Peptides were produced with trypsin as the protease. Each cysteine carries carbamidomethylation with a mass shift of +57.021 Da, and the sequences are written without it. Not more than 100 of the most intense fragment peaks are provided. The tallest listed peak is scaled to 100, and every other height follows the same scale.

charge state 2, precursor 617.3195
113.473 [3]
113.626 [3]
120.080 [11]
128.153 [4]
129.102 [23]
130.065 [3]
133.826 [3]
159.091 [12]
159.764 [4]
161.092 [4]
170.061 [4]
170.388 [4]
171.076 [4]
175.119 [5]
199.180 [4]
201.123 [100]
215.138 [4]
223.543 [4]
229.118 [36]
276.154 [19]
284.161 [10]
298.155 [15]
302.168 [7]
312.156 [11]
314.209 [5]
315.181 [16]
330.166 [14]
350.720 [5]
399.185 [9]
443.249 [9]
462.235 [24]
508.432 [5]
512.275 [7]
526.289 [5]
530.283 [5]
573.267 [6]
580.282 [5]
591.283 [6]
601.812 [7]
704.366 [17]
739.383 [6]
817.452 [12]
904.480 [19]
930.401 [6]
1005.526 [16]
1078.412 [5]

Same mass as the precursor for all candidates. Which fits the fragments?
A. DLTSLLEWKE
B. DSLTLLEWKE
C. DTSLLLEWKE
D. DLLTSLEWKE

Chosen: A (DLTSLLEWKE). Match counts for b and y ions: 10 for A, 6 for B, 6 for C and 8 for D.

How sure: 0.99
Peak annotations: 276.154 = y2; 462.235 = y3; 591.283 = y4; 704.366 = y5; 817.452 = y6; 904.480 = y7; 1005.526 = y8; 229.118 = b2; 330.166 = b3; 530.283 = b5; 573.267 = y4-H2O; 312.156 = b3-H2O; 399.185 = b4-H2O; 512.275 = b5-H2O; 201.123 = a2; 302.168 = a3; 215.138 = internal LT; 314.209 = internal SLL; 315.181 = internal WK; 443.249 = internal SLLE; 159.091 = Imm-W